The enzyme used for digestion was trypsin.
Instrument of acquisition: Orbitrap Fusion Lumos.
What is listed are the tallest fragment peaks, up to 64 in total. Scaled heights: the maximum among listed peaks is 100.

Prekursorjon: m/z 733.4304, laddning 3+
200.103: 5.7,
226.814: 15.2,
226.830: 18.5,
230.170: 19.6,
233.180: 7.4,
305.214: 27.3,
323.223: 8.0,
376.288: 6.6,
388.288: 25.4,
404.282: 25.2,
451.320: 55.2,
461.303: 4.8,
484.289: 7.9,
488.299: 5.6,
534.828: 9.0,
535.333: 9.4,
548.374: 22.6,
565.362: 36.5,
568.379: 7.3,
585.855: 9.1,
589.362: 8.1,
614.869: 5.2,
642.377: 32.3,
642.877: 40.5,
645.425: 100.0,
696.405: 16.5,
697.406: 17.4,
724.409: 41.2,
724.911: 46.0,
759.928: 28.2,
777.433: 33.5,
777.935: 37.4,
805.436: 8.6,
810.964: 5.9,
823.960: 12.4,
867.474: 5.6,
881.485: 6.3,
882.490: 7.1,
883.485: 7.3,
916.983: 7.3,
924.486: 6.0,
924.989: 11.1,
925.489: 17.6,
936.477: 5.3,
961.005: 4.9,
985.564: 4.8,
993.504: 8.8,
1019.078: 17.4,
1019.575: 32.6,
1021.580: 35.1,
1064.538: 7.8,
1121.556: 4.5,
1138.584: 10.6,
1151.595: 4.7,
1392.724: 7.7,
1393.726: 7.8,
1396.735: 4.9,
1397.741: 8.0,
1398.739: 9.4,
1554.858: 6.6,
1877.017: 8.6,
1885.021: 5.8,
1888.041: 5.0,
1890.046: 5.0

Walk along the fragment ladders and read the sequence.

Neutral precursor mass: 2197.269 Da, from m/z 733.4304 at charge 3+.

y series | from C-terminus | start H2O + H+ (19.018):
y1 451.320: +432.302 = K(+304.21)
y2 548.374: +97.054 = P
y3 645.425: +97.051 = P
Remainder from the last y ion to MH+: 1552.85 = residues left unassigned

b ladder (N-terminus first), start = proton (1.007):
b1 404.282: +403.275 = V with the terminal +304.21
b2 461.303: +57.021 = G
b3 589.362: +128.059 = Q
b5 805.436: +216.074 = a gap that fits C + L/I, or D + T, or E + S (order open)
b6 936.477: +131.041 = M
b7 993.504: +57.027 = G
b8 1064.538: +71.034 = A
b9 1121.556: +57.018 = G

Given the precursor mass, the b ion at 1121.556 and the y ion at 645.425 break bonds that are 432.30 apart: K(+304.21)

Combined: (tmtpro)-VGQ[216.074]MGAGK(tmtpro)PPK(tmtpro). These steps give only the mass of each gap.

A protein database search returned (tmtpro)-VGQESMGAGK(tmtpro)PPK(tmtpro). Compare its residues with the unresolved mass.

ES weighs 216.075, for the gap of 216.074.
Total: 2197.271 Da calculated, 2197.269 Da from the precursor.

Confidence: very high
Annotated peaks:
* 305.214 = intact tag
* 376.288 = a1
* 404.282 = b1
* 451.320 = y1
* 461.303 = b2
* 548.374 = y2
* 589.362 = b3
* 645.425 = y3
* 777.433 = b10^2
* 777.935 = b10^2 13C
* 805.436 = b5
* 936.477 = b6
* 993.504 = b7
* 1064.538 = b8
* 1121.556 = b9